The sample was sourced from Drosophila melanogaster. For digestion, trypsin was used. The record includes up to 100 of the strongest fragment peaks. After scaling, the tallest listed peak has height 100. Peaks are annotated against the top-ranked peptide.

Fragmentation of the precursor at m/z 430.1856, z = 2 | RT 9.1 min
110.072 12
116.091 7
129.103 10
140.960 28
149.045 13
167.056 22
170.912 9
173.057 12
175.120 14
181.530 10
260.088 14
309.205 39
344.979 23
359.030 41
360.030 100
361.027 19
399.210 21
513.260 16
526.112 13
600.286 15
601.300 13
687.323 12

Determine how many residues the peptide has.
Peptide length = 8 residues.

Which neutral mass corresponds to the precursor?
It is 858.357 Da, since (m/z − 1.00728) × 2 gives that value.

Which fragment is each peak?
110.072: imm H; 173.057: b_2; 175.120: y_1; 260.088: b_3; 399.210: y_3; 513.260: y_4; 600.286: y_5; 687.323: y_6

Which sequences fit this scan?
DGSSNSHR (99%)

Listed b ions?
b2 and b3.